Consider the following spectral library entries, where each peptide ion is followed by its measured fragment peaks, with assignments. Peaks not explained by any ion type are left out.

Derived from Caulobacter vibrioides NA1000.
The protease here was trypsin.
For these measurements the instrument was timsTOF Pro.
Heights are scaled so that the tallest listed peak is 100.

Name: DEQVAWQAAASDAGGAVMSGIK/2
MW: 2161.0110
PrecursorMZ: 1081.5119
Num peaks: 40
315.144 7 WQ internal
317.222 5 y3
355.127 5 b3-H2O
373.136 37 b3
404.249 19 y4
444.208 9 a4
457.217 6 AWQA internal
472.204 47 b4
485.248 9 QVAW internal
515.246 5 a5
525.228 5 b5-H2O
526.208 4 b5-NH3
535.290 33 y5
543.240 55 b5
634.359 24 y6
701.322 10 a6
705.387 6 y7
711.303 11 b6-H2O
729.321 48 b6
762.418 11 y8
819.439 30 y9
857.377 29 b7
890.469 10 y10
928.416 42 b8
999.451 24 b9
1005.506 7 y11
1070.491 41 b10
1092.536 39 y12
1157.513 5 b11
1163.577 22 y13
1234.613 8 y14
1305.655 5 y15
1343.579 4 b13
1433.709 17 y16
1619.788 21 y17
1771.881 5 y19-H2O
1789.896 6 y19
1917.945 9 y20
2015.933 6 b21
2162.020 100 prec
Reliability: 99%

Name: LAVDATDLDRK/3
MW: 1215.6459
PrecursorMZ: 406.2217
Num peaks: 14
286.184 14 y2-NH3
303.214 10 y2
400.713 28 y7-H2O^2+
409.721 24 y7^2+
418.243 26 y3
513.316 11 y4-H2O
516.766 17 y9^2+
531.318 29 y4
646.347 100 y5
747.408 27 y6
818.438 57 y7
915.467 11 y8-H2O
916.437 21 y8-NH3
933.472 82 y8
Reliability: 99%